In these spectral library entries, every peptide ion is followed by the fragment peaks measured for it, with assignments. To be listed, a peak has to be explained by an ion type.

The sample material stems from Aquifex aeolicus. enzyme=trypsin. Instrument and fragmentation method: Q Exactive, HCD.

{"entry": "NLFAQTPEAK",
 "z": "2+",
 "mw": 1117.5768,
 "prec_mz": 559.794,
 "ions": [[191.118, 37, "int(FA-CO)"], [200.139, 999, "a2"], [218.150, 130, "y2"], [219.113, 40, "int(FA)"], [227.102, 36, "int(PE)"], [228.134, 252, "b2"], [298.138, 55, "int(PEA)"], [357.189, 27, "b3-H2O"], [358.178, 28, "b3-NH3"], [375.201, 151, "b3"], [399.185, 22, "int(TPEA)"], [426.235, 32, "y4-H2O"], [444.245, 529, "y4"], [448.218, 45, "int(FAQT)"], [527.282, 34, "y5-H2O"], [545.291, 157, "y5"], [655.344, 22, "y6-H2O"], [656.321, 92, "y6-NH3"], [673.348, 125, "y6"], [726.383, 34, "y7-H2O"], [744.387, 412, "y7"], [873.447, 36, "y8-H2O"], [891.457, 587, "y8"], [901.432, 27, "b8"]]}
Estimated confidence: confident, 99%